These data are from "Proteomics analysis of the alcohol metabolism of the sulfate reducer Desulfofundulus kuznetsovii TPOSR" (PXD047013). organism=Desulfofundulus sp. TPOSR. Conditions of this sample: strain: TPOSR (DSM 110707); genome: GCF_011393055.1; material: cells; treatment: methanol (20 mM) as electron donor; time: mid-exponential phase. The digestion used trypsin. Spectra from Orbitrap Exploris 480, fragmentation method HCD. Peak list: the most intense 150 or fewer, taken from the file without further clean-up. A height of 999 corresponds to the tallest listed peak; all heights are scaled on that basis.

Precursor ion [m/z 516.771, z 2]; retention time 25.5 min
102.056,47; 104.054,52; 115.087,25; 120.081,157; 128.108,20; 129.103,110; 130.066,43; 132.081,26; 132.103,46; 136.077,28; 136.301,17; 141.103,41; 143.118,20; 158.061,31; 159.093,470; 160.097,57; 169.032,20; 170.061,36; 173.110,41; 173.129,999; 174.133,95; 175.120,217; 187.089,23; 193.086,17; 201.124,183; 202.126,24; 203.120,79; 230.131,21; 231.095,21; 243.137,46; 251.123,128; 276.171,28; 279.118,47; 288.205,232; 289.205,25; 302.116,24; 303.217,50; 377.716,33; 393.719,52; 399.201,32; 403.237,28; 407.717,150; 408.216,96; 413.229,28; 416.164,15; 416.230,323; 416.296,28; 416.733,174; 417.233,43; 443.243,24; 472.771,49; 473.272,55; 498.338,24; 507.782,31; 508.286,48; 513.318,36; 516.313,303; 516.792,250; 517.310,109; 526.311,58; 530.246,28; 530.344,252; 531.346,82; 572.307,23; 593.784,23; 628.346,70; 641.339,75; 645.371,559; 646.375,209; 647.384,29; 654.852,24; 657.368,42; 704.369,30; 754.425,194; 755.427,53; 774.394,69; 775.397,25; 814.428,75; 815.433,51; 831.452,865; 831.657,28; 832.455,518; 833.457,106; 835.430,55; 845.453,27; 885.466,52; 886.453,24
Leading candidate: FMLDLHTR
Confidence: 98%
Calculated monoisotopic mass: 1031.5222 Da
Cleavages seen: 7 of 7
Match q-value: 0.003
Neutral mass: 1031.527 Da
Peptide ends: one end was not made by the enzyme
Order not fixed by the main ion series: none
Interpreted peaks:
104.054 immonium M
120.081 immonium F
175.120 y1
251.123 a2
276.171 y2
279.118 b2
377.716 y6(2+)
413.229 y3
443.243 y7(2+)
526.311 y4
641.339 y5
754.425 y6
755.427 y6 M+1
885.466 y7